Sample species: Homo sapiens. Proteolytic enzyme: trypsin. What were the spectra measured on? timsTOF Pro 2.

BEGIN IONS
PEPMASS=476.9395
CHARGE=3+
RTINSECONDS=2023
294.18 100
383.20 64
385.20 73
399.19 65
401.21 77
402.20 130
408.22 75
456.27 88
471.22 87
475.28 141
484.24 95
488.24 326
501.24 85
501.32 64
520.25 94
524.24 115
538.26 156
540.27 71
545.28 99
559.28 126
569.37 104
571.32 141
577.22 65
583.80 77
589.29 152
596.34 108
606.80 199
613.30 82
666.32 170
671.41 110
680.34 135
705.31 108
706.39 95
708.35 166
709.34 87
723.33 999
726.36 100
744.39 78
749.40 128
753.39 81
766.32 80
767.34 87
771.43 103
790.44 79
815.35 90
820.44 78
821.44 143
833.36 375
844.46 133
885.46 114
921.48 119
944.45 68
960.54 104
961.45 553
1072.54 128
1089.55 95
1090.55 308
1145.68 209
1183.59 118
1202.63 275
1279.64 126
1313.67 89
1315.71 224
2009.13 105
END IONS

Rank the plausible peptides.
LILKKEDELGDR (near certain)

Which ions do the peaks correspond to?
[(545.28, "y9++"), (589.29, "y5+"), (815.35, "y7-H2O+"), (833.36, "y7+"), (961.45, "y8+"), (1089.55, "y9+"), (1202.63, "y10+"), (1315.71, "y11+")]

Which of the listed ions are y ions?
y5, y7, y8, y9, y10 and y11.

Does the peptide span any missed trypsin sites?
The peptide has 2, after K4 and K5.

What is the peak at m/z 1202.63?
Peak m/z 1202.63 -> y10+: the last 10 residues (LKKEDELGDR), charge 1+.